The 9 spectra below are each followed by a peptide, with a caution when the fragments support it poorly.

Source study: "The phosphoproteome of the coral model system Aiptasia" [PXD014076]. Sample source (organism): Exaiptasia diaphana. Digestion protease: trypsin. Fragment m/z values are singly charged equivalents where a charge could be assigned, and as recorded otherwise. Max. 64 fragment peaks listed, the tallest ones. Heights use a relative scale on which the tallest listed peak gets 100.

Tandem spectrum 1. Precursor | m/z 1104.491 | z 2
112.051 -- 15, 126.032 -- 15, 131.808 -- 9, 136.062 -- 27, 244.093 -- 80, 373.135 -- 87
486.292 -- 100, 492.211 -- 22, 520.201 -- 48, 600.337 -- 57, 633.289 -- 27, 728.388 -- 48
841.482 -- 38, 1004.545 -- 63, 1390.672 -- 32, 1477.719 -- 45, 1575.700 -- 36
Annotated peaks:
b2 244.093
b3 373.135
y4 486.292
a4 492.211
b4 520.201
y5 600.337
b5 633.289
y6 728.388
y7 841.482
y8 1004.545
y12-H3PO4 1390.672
y13-H3PO4 1477.719
y13 1575.700
Potential peptides:
1) NEEFLSTS(+79.97)SEYIQNPELK [about even, 50%]
2) NEEFLST(+79.97)SSEYIQNPELK [less likely, 25%]
3) NEEFLSTSS(+79.97)EYIQNPELK [less likely, 20%]
The peaks do not settle the modification site.
Source protein: Interferon-induced protein 44-like (A0A913Y6I6)

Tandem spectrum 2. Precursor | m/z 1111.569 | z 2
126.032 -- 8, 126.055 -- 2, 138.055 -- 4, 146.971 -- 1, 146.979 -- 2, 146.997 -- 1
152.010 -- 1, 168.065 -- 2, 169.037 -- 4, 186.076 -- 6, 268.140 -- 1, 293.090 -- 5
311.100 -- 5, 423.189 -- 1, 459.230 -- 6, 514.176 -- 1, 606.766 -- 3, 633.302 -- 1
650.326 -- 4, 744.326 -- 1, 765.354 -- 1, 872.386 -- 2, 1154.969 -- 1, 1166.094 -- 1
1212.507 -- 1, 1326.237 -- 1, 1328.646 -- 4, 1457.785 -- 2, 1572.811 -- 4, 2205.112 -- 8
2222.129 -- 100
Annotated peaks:
b2 268.140
y5-NH3 633.302
y5 650.326
y6 765.354
b16 1457.785
b17 1572.811
parent 2222.129
Potential peptides:
1) (-17.03)-QRPQVGPGGIGGGSIIDQFNNK [about even, 60%]

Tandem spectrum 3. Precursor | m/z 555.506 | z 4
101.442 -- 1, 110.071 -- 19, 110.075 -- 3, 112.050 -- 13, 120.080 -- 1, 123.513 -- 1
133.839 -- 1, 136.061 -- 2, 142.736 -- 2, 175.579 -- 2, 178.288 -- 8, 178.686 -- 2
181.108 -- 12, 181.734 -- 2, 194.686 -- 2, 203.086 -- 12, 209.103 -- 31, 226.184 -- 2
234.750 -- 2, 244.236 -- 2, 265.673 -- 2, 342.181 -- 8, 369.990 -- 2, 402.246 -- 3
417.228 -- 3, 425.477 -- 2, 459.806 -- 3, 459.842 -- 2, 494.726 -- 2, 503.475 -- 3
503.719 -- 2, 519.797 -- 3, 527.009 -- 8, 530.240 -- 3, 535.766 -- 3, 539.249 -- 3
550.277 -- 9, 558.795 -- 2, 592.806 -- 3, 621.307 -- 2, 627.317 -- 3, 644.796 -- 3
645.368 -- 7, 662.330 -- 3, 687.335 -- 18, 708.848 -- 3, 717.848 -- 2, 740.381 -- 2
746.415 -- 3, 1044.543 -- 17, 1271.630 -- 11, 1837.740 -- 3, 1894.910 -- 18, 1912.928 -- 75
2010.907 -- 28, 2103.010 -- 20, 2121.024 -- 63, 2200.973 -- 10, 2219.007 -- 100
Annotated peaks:
imm(H) 110.071
imm(F) 120.080
a2 181.108
b2 209.103
y4²⁺ 265.673
PPF internal 342.181
y3 402.246
y7²⁺ 417.228
b10-H3PO4²⁺ 539.249
b5 550.277
y11-H3PO4²⁺ 592.806
b12-H3PO4²⁺ 644.796
y5 645.368
b6 687.335
y13-H3PO4²⁺ 717.848
y6 746.415
y9 1044.543
y12-H3PO4 1271.630
y17-H3PO4 1912.928
y17 2010.907
parent 2219.007
Potential peptides:
1) HAPPFHYSS(+79.97)APNSTDKLNR [highly likely, 90%]
2) HAPPFHYS(+79.97)SAPNSTDKLNR [less likely, 5%]
The peaks do not settle the modification site.
Elemental formula: C94H140N29O32P

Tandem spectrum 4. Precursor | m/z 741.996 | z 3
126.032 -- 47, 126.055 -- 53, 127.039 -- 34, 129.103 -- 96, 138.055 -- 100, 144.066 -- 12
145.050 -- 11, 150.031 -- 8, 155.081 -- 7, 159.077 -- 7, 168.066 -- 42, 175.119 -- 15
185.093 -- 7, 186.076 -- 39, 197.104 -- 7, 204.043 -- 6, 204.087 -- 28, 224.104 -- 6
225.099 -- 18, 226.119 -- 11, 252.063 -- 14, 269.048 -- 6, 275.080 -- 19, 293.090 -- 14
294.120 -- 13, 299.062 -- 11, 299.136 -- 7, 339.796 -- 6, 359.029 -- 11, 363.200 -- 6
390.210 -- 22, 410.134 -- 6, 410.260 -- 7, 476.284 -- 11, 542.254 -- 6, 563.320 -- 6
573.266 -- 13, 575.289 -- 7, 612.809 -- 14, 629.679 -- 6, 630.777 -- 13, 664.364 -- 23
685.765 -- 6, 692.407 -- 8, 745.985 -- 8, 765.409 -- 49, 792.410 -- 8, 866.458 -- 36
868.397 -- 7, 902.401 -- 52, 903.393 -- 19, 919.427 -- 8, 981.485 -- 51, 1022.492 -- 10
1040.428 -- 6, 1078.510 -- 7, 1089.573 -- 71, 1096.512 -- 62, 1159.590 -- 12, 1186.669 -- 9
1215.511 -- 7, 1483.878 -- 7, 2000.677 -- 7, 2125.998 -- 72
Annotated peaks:
y1 175.119
b2-NH3 197.104
y3 363.200
y4 476.284
y5 563.320
b12-H3PO4²⁺ 573.266
y11²⁺ 612.809
b13-H3PO4²⁺ 630.777
y6 664.364
y7 765.409
y8 866.458
b10-H3PO4 902.401
y9 981.485
y10-H2O 1078.510
y10 1096.512
Potential peptides:
1) GRTGS(+79.97)ATSSDKDDTTTSISTR [less likely, 30%]
2) GRTGSAT(+79.97)SSDKDDTTTSISTR [less likely, 20%]
3) GRTGSATS(+79.97)SDKDDTTTSISTR [less likely, 20%]
4) GRTGSATSS(+79.97)DKDDTTTSISTR [less likely, 15%]
The peaks do not settle the modification site.

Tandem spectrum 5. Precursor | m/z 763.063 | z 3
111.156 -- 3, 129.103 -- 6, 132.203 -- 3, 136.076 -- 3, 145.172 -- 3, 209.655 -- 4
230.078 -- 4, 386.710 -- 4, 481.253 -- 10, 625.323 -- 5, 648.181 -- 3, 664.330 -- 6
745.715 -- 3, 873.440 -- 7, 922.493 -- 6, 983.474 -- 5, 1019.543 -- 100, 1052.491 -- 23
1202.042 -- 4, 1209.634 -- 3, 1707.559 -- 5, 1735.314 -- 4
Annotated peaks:
y1-H2O 129.103
imm(Y) 136.076
b8-H3PO4²⁺ 386.710
b5-H3PO4 481.253
y5 625.323
y8 922.493
b9 983.474
y9 1019.543
b10-H2O 1052.491
Potential peptides:
1) ASRPS(+79.97)PPPISVVPPLSSLYDK [more likely than not, 75%]
2) AS(+79.97)RPSPPPISVVPPLSSLYDK [less likely, 15%]
The peaks do not settle the modification site.

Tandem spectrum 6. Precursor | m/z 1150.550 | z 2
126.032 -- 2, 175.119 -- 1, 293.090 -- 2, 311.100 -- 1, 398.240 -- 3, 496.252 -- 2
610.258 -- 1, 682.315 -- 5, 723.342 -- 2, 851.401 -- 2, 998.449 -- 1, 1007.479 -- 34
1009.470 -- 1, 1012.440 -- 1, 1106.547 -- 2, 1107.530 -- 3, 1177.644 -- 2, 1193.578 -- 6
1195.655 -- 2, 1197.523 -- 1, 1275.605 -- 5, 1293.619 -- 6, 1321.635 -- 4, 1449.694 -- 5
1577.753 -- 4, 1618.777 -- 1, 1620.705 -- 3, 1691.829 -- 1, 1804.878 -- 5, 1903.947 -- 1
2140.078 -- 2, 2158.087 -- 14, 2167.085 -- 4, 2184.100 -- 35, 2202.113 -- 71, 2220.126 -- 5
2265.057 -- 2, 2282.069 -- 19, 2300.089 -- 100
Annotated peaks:
y1 175.119
b2-NH3 293.090
b4-H3PO4 398.240
y4 496.252
b5 610.258
y6 682.315
b6 723.342
b7 851.401
y9 1007.479
y10 1106.547
y11 1193.578
b11-H2O 1275.605
b11 1293.619
y12 1321.635
y13 1449.694
y14 1577.753
b14 1618.777
y17 1903.947
parent 2300.089
Potential peptides:
1) KT(+79.97)SVNLQQQSVPVEGESYAR [about even, 60%]
2) KTS(+79.97)VNLQQQSVPVEGESYAR [about even, 40%]
The peaks do not settle the modification site.
Source protein: Long-chain-fatty-acid--CoA ligase (A0A913XAR1)

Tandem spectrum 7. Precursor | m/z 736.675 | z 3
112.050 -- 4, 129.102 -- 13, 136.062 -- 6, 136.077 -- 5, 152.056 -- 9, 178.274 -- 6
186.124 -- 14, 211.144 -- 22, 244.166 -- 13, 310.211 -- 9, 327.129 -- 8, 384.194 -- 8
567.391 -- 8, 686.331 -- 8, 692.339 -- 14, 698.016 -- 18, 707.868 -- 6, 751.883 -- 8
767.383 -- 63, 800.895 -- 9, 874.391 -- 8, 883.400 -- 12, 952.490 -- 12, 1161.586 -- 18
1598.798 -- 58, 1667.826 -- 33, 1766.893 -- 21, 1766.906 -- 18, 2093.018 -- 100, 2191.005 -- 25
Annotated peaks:
imm(Y) 136.077
GK internal 186.124
b4-NH3 327.129
y7²⁺ 384.194
y13²⁺ 707.868
y7 767.383
y16-H2O²⁺ 874.391
y16²⁺ 883.400
y9 952.490
y15 1598.798
y16-H3PO4 1667.826
y17-H3PO4 1766.893
Potential peptides:
1) QGGTVS(+79.97)PSGYELGKPFFSGGR [more likely than not, 80%]
2) QGGTVSPS(+79.97)GYELGKPFFSGGR [less likely, 5%]
The peaks do not settle the modification site.
Source protein: Uncharacterized protein (A0A913WU61)

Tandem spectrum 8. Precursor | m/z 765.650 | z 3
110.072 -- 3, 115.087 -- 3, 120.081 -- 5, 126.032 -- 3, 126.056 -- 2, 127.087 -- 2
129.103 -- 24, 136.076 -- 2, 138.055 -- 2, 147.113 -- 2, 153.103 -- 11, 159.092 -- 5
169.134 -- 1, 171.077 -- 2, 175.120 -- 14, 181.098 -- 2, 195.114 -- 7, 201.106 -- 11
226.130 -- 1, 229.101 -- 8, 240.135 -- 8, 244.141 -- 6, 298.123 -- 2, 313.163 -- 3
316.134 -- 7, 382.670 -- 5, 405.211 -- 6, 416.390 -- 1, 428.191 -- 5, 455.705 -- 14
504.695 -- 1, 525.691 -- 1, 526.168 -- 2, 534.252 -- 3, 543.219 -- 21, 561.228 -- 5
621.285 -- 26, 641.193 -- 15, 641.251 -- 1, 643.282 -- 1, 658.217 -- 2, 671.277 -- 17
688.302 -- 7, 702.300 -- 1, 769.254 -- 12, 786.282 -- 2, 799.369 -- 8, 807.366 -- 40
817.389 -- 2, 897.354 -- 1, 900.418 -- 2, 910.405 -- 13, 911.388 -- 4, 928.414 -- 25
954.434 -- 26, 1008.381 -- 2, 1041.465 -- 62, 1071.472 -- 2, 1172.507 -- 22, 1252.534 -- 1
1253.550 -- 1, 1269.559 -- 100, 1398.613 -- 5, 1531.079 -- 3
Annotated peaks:
imm(F) 120.081
imm(W) 159.092
y1 175.120
PM-CO internal 201.106
b2-H2O 226.130
PM internal 229.101
b2 244.141
PMS-H2O internal 298.123
b3-H3PO4 313.163
PMS internal 316.134
y3 405.211
b4-H3PO4 428.191
b8-H2O²⁺ 504.695
b4 526.168
y4 534.252
b5-H3PO4 543.219
y5 621.285
b5 641.193
b6-H3PO4 671.277
b6 769.254
b7-H3PO4 799.369
y6 807.366
b7 897.354
b8-H3PO4 928.414
y7 954.434
b8-H2O 1008.381
y8 1041.465
y9 1172.507
y10-NH3 1252.534
y10 1269.559
y11 1398.613
Potential peptides:
1) RSS(+79.97)DDQKEPMSFWSETER [more likely than not, 80%]
2) RS(+79.97)SDDQKEPMSFWSETER [less likely, 20%]
The peaks do not settle the modification site.
Source protein: Suppressor of forked domain-containing protein (A0A913XHF7)

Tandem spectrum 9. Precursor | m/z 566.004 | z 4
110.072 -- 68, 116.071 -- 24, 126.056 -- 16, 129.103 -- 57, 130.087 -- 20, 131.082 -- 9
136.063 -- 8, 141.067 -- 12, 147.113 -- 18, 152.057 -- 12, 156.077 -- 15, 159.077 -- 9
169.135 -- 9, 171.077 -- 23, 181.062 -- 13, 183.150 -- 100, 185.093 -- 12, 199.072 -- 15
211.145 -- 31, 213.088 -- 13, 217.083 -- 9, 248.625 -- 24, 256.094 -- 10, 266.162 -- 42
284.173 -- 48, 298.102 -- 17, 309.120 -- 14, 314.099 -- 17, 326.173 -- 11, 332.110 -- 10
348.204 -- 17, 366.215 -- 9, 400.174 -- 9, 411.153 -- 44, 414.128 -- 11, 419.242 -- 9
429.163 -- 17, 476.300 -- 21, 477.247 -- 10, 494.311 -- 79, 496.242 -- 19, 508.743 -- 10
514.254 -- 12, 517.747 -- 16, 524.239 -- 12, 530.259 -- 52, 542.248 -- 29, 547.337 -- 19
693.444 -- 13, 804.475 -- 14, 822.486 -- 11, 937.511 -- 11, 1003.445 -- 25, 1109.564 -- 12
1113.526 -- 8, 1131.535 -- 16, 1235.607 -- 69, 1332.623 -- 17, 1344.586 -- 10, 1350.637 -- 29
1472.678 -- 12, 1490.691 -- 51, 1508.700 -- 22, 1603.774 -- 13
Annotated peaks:
imm(H) 110.072
y1-H2O 129.103
y1-NH3 130.087
GT-CO internal 131.082
GT-H2O internal 141.067
y1 147.113
GT internal 159.077
PI-CO internal 183.150
DP-CO internal 185.093
b2-H2O 199.072
PI internal 211.145
DP internal 213.088
b2 217.083
y2-H2O 266.162
y2 284.173
b3-H2O 314.099
DPI internal 326.173
b3 332.110
PLH internal 348.204
b4-H2O 411.153
APLH internal 419.242
b4 429.163
y4-H2O 476.300
y4 494.311
a5 514.254
b5-H2O 524.239
b5 542.248
y6 693.444
y7-H2O 804.475
y7 822.486
y8 937.511
y10 1109.564
y12-H3PO4 1235.607
y13-H3PO4 1350.637
y15-H3PO4 1508.700
Potential peptides:
1) ESDPILGTDGS(+79.97)GDDEKAPLHK [more likely than not, 80%]
2) ESDPILGT(+79.97)DGSGDDEKAPLHK [less likely, 15%]
The peaks do not settle the modification site.
Source protein: Sodium/calcium exchanger membrane region domain-containing protein (A0A913XSM6)